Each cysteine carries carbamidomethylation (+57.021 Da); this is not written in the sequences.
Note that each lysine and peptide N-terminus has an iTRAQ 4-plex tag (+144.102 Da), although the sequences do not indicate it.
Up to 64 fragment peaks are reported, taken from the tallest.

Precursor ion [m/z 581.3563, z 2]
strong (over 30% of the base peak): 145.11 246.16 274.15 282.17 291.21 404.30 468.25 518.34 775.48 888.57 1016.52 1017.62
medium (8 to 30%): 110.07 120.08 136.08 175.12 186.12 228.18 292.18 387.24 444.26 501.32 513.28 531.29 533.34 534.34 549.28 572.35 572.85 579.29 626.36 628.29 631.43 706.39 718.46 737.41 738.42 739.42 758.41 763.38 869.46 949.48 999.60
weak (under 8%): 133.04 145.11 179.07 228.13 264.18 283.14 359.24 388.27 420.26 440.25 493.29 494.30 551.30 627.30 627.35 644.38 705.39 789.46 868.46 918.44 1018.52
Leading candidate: EIGSINLK, 0.99
Modified residues: only the fixed ones
Share of listed intensity explained: 55%
Bond coverage: 7 of 7
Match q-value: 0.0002
Protein: Translocation protein SEC63 homolog (Sec63, Q8VHE0)
Observed mass: 1160.698 Da
Order taken from the database: none
Matched peaks:
291.21: y1
404.30: y2
518.34: y3
631.43: y4
718.46: y5
775.48: y6
888.57: y7
274.15: b1
387.24: b2
444.26: b3
531.29: b4
644.38: b5
758.41: b6
501.32: y3-NH3
513.28: b4-H2O
626.36: b5-H2O
246.16: a1
359.24: a2
572.35: precursor-H2O(2+)
572.85: precursor-NH3(2+)
228.13: internal-IN
145.11: intact tag

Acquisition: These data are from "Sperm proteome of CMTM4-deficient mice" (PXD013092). Origin (species): Mus musculus. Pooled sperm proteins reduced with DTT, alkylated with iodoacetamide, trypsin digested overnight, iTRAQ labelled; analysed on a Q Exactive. The sample: material: sperm; itraq mix: Cmtm4 knockout and wild type. Proteins were proteolysed with trypsin. Instrument: Q Exactive.